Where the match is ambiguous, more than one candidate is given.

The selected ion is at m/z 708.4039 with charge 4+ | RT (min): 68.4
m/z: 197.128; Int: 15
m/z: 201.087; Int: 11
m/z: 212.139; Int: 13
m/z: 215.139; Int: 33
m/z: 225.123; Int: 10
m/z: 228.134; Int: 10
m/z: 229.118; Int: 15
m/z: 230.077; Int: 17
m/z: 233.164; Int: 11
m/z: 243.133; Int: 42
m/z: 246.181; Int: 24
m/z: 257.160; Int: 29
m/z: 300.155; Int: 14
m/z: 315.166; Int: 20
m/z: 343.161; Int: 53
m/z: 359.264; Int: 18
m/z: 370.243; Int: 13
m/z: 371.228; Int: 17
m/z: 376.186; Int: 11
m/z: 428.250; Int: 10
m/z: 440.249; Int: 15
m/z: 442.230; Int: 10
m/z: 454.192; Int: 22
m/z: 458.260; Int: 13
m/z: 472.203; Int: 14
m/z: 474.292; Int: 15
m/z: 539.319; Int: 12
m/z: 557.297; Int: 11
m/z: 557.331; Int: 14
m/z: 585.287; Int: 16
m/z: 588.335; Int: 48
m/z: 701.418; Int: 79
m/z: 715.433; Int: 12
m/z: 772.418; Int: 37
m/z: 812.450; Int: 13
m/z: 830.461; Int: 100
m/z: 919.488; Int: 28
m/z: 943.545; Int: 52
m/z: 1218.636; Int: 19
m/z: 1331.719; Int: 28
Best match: [Carbamidomethyl]-AKLTTAEFIDAIKELSVLELNDLVK
ID confidence: toss-up
Close rivals: AK[Carbamidomethyl]LTTAEFIDAIKELSVLELNDLVK (long shot)
The site of the modification is ambiguous.
Neutral mass: 2829.586 Da
Ions assigned, taking the likeliest candidate:
y7: 830.461
y6: 701.418
LND internal: 343.161
y8: 943.545
y5: 588.335
EL internal: 243.133
b7: 772.418
LT internal: 215.139
b2: 257.160
b12: 1331.719
b8: 919.488
y2: 246.181
b11: 1218.636
y3: 359.264
ND internal: 230.077
IKE internal: 371.228
y4: 474.292
ID internal: 229.118
LT-H2O internal: 197.128
ELND internal: 472.203
IDA internal: 300.155
KELS internal: 458.260
y7-H2O: 812.450
b3: 370.243
FID internal: 376.186
AE internal: 201.087
LN internal: 228.134
DAIK internal: 428.250
NDLV internal: 442.230
EL-H2O internal: 225.123

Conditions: The sample is from Roseburia intestinalis L1-82. Conditions of this sample: strain: L1-82; genome: PRJNA30005; medium: YCFA with 0.5% glucose; time: mid-exponential phase. Peptides were produced with trypsin as the protease. How were the spectra acquired? On Q Exactive, using HCD.